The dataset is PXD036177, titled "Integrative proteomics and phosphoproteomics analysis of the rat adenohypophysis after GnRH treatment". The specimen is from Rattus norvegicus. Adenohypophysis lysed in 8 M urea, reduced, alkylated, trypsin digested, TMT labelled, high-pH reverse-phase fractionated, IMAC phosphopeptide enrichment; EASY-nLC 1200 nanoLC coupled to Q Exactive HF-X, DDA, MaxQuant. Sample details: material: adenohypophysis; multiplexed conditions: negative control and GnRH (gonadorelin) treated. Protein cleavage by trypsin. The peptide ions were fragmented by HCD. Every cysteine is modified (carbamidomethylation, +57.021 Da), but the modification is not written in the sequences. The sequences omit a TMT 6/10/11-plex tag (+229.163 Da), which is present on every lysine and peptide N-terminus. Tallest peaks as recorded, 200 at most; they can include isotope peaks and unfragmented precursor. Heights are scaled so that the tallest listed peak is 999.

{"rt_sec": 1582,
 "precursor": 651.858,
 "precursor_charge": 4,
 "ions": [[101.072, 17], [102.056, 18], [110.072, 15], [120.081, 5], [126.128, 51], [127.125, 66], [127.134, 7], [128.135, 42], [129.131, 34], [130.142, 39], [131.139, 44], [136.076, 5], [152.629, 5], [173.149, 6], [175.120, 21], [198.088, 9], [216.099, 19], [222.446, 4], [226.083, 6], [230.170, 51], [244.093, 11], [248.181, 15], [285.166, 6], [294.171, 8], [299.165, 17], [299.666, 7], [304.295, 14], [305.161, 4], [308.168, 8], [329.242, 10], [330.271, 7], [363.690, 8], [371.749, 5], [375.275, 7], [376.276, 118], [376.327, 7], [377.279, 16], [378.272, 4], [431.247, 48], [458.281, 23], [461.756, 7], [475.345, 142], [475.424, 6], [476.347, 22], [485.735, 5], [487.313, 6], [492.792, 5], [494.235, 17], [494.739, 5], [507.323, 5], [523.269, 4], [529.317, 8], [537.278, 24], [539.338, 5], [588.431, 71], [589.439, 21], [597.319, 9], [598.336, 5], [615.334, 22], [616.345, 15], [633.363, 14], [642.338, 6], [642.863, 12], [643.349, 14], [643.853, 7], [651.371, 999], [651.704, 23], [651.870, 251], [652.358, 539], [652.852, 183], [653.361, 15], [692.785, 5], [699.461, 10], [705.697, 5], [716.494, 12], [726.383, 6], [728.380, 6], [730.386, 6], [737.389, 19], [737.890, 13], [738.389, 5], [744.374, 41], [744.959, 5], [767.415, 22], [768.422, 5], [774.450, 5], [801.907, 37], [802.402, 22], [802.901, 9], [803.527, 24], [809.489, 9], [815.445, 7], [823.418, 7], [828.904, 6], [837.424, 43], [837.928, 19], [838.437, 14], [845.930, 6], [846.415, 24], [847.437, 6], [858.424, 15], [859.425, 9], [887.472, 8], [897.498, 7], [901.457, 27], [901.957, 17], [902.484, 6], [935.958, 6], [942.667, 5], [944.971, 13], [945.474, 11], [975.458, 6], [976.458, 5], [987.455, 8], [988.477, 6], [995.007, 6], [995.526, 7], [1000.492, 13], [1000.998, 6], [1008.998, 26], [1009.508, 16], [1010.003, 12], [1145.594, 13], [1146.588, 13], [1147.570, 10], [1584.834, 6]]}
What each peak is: 376.276 y1; 475.345 y2; 588.431 y3; 716.494 y4; 803.527 y5; 744.959 y9^2; 809.489 y10^2; 431.247 b2; 615.334 b4; 744.374 b5; 858.424 b6; 987.455 b7; 737.389 b9^2; 801.907 b10^2; 837.424 b11^2; 901.457 b12^2; 944.971 b13^2; 1008.998 b14^2; 699.461 y4-NH3; 597.319 b4-H2O; 728.380 b9-H2O^2; 828.904 b11-NH3^2; 935.958 b13-H2O^2; 1000.492 b14-NH3^2; 198.088 int QS-H2O; 216.099 int QS; 226.083 int EN-H2O; 244.093 int EN; 487.313 int EK; 101.072 imm Q; 102.056 imm E; 230.170 cleaved tag; 126.128 reporter; 127.125 reporter; 127.134 reporter; 128.135 reporter; 129.131 reporter; 130.142 reporter; 131.139 reporter; 377.279 y1 M+1; 476.347 y2 M+1; 589.439 y3 M+1; 737.890 b9^2 M+1; 738.389 b9^2 M+2; 802.402 b10^2 M+1; 802.901 b10^2 M+2; 837.928 b11^2 M+1; 838.437 b11^2 M+2; 859.425 b6 M+1; 901.957 b12^2 M+1; 945.474 b13^2 M+1; 1000.998 b14-NH3^2 M+1; 1009.508 b14^2 M+1; 1010.003 b14^2 M+2
Best candidate: SNPSENEEKEAQSQLVK, secure
PTMs: only the fixed ones | Molecular formula: C102[13C]12H189N26[15N]3O39 | Share of listed intensity explained: 34% | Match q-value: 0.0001 | Organism: Rattus norvegicus